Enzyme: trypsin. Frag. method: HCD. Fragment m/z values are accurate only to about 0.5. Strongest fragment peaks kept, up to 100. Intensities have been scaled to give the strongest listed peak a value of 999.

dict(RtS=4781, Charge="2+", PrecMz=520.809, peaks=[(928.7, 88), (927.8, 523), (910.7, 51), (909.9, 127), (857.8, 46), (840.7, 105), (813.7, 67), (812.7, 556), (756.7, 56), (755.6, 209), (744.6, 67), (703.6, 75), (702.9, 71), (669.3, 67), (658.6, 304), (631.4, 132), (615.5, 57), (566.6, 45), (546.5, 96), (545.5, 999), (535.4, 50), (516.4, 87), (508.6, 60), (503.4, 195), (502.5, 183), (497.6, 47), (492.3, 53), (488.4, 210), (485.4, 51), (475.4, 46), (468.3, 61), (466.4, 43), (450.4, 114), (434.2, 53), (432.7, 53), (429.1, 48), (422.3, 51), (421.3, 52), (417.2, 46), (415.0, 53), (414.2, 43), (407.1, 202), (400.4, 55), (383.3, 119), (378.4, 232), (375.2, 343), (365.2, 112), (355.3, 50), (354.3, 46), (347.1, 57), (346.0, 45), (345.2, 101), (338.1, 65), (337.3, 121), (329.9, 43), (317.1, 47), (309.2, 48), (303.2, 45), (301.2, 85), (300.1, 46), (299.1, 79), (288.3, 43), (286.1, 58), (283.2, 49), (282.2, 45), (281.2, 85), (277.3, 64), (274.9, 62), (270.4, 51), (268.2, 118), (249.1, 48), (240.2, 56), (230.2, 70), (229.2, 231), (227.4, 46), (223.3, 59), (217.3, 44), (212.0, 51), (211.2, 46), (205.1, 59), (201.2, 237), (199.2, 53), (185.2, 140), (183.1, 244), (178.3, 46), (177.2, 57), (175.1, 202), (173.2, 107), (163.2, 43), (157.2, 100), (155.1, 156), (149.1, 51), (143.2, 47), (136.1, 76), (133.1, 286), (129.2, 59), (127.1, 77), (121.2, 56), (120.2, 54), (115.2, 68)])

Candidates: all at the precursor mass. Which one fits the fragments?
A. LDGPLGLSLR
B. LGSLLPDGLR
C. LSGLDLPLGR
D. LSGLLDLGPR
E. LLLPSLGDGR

Which one? A, LDGPLGLSLR. Compare the matched b and y ions: 15 for A, 4 for B, 5 for C, 4 for D and 4 for E.

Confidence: confident
What each peak is: 157.2 is y_1-H2O | 175.1 is y_1 | 201.2 is a_2 | 211.2 is b_2-H2O | 229.2 is b_2 | 268.2 is b_3-H2O | 286.1 is b_3 | 288.3 is y_2 | 355.3 is a_4 | 365.2 is b_4-H2O | 375.2 is y_3 | 378.4 is y_7(2+) | 383.3 is b_4 | 407.1 is y_8(2+) | 488.4 is y_4 | 535.4 is b_6-H2O | 545.5 is y_5 | 546.5 is y_5 13C | 658.6 is y_6 | 755.6 is y_7 | 756.7 is y_7 13C | 812.7 is y_8 | 813.7 is y_8 13C | 927.8 is y_9 | 928.7 is y_9 13C